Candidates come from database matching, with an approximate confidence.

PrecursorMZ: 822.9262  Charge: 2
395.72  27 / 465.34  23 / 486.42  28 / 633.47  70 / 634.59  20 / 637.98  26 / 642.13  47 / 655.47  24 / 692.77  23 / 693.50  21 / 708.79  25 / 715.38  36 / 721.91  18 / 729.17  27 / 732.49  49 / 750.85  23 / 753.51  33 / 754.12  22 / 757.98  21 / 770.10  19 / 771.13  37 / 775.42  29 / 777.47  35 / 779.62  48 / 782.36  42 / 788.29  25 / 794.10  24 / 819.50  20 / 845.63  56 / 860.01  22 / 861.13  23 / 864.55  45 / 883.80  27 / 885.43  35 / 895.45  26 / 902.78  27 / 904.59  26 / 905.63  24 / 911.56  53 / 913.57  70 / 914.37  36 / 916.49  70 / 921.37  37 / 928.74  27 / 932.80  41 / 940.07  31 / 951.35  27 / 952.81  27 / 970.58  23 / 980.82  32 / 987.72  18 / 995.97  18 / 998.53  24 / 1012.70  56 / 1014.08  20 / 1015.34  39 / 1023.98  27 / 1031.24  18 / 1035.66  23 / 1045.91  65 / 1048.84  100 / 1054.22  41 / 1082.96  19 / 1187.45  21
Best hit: SAAVEAAEALVEVETR (almost certain)
Modifications: none | Molecular formula: C69H117N19O27 | Calculated monoisotopic mass: 1643.8366 Da | Precursor error: +0.7 ppm | Share of listed intensity explained: 25% | Bonds covered: 6 of 15 | Order not fixed by the main ion series: V4-E8, E12-R16
Interpreted peaks: y(4)-H2O 486.42, y(5) 633.47, y(5) isotope 634.59, y(13)++ 708.79, y(6) 732.49, y(15)++ 779.62, y(7) 845.63, b(10) 913.57, b(10) isotope 914.37, y(8) 916.49, b(11) 1012.70

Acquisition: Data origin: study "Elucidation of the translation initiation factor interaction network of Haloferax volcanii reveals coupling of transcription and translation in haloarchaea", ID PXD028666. Organism of origin: Haloferax volcanii. The digesting enzyme was trypsin. Precursors were fragmented using CID; instrument: LTQ Orbitrap Velos. Fragment tolerance: 0.5 m/z.